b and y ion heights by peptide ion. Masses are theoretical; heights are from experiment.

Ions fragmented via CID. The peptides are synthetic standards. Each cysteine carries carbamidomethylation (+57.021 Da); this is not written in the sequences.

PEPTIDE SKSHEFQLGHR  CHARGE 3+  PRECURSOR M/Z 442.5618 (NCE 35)
(555.776 : 100) [y9++]
(369.199 : 49) [y3]
(482.283 : 46) [y4]
(479.243 : 34) [b8++]
(422.701 : 28) [b7++]
(379.209 : 17) [y6++]
(512.260 : 17) [y8++]
(358.672 : 14) [b6++]
(610.342 : 13) [y5]
(576.283 : 10) [b10++]
(216.134 : 8) [b2]
(175.119 : 7) [y1]
(569.268 : 7) [b5]
(285.138 : 6) [b5++]
(312.178 : 6) [y2]
(507.754 : 5) [b9++]
(757.410 : 5) [y6]
(241.645 : 4) [y4++]
(716.336 : 4) [b6]
(844.395 : 3) [b7]
(886.453 : 3) [y7]
(185.103 : 2) [y3++]
(305.675 : 2) [y5++]
(619.823 : 2) [y10++]
(303.166 : 1) [b3]

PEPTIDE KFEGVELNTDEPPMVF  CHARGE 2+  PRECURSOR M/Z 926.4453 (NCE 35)
(843.906 : 100) [b15++]
(590.301 : 60) [y5]
(1262.590 : 56) [b11]
(794.372 : 23) [b14++]
(803.430 : 14) [b7]
(561.303 : 11) [b5]
(1133.547 : 11) [b10]
(690.346 : 8) [b6]
(917.473 : 8) [b8]
(1049.461 : 5) [y9]
(1291.588 : 5) [y11]
(493.248 : 4) [y4]
(719.343 : 4) [y6]
(728.851 : 4) [b13++]
(1018.520 : 4) [b9]
(1359.643 : 4) [b12]
(1587.736 : 4) [b14]
(1162.545 : 3) [y10]
(405.213 : 2) [b3]
(680.325 : 2) [b12++]
(1447.677 : 1) [y13]

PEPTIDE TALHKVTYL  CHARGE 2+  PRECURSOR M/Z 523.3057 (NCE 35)
(437.263 : 100) [y7++]
(457.758 : 76) [b8++]
(760.435 : 44) [y6]
(380.721 : 28) [y6++]
(623.376 : 28) [y5]
(751.446 : 21) [b7]
(650.398 : 20) [b6]
(295.165 : 19) [y2]
(472.782 : 14) [y8++]
(873.519 : 14) [y7]
(423.235 : 13) [b4]
(173.092 : 11) [b2]
(551.330 : 6) [b5]
(914.509 : 6) [b8]
(286.176 : 5) [b3]
(396.213 : 5) [y3]
(376.227 : 2) [b7++]
(495.281 : 2) [y4]

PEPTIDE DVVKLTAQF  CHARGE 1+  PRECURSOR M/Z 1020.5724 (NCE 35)
(855.493 : 100) [b8]
(727.435 : 35) [b7]
(707.409 : 30) [y6]
(555.350 : 29) [b5]
(656.398 : 22) [b6]
(442.266 : 12) [b4]
(806.477 : 10) [y7]
(579.314 : 8) [y5]
(905.545 : 8) [y8]
(314.171 : 3) [b3]
(365.182 : 2) [y3]
(466.230 : 2) [y4]